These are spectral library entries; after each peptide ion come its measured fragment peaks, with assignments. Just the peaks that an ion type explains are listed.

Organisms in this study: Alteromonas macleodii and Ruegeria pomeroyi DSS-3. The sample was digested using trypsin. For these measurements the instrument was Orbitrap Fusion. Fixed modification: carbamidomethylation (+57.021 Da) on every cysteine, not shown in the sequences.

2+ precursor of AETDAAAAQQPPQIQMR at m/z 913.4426
173.092(40) (a2)
175.119(223) (y1)
200.103(26) (AQ internal)
201.087(85) (b2)
214.118(35) (AAA internal)
226.117(25) (QP internal)
257.124(27) (QQ internal)
258.108(58) (DAA internal)
284.123(30) (b3-H2O)
285.155(41) (AAAA internal)
288.119(59) (TDA internal)
302.134(27) (b3)
306.159(42) (y2)
323.171(26) (QPP internal)
329.145(40) (DAAA internal)
359.156(60) (TDAA internal)
399.148(47) (b4-H2O)
417.160(38) (b4)
434.216(69) (y3)
470.183(66) (b5-H2O)
488.196(70) (b5)
541.225(65) (b6-H2O)
547.301(47) (y4)
559.235(115) (b6)
564.314(28) (PPQIQ internal)
612.258(63) (b7-H2O)
630.271(101) (b7)
683.298(27) (b8-H2O)
701.308(52) (b8)
772.415(75) (y6)
852.437(79) (y7-NH3)
869.464(999) (y7)
957.426(35) (b10)
980.502(61) (y8-NH3)
997.523(182) (y8)
1108.555(69) (y9-NH3)
1125.584(170) (y9)
1179.589(58) (y10-NH3)
1196.619(250) (y10)
1250.628(28) (y11-NH3)
1267.654(242) (y11)
1338.691(95) (y12)
Confidence: very strong, 99%

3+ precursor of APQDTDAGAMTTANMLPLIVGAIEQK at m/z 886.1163
169.097(44) (b2)
173.092(55) (TA internal)
183.149(222) (LP-CO internal)
186.087(42) (AN internal)
211.144(357) (LP internal)
226.119(59) (PQ internal)
246.091(38) (NM internal)
257.161(46) (y2-H2O)
258.145(77) (y2-NH3)
275.171(96) (y2)
287.135(101) (TAN internal)
324.228(215) (LPL internal)
341.145(99) (PQD internal)
341.216(45) (IVGA internal)
371.193(43) (IEQ internal)
386.204(118) (y3-H2O)
388.181(58) (TTAN internal)
404.214(85) (y3)
412.181(46) (b4)
423.296(73) (PLIV internal)
442.195(67) (PQDT internal)
517.299(108) (y4)
534.328(107) (y10++)
551.356(153) (PLIVGA internal)
557.221(81) (PQDTD internal)
588.335(63) (y5)
628.252(69) (b6)
645.357(367) (y6)
699.294(56) (b7)
738.302(39) (b8-H2O)
744.425(287) (y7)
756.316(73) (b8)
809.339(47) (b9-H2O)
827.353(270) (b9)
857.509(203) (y8)
958.393(151) (b10)
970.594(70) (y9)
1041.427(80) (b11-H2O)
1059.446(58) (b11)
1067.646(999) (y10)
1142.473(45) (b12-H2O)
1180.729(135) (y11)
1231.517(38) (b13)
1345.562(110) (b14)
1425.814(41) (y13)
1476.600(57) (b15)
Confidence: very strong, 98%

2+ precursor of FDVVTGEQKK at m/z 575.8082
235.107(379) (a2)
263.102(999) (b2)
275.207(142) (y2)
362.170(487) (b3)
403.267(117) (y3)
589.332(280) (y5)
690.377(887) (y6)
789.447(593) (y7)
Confidence: very strong, 99%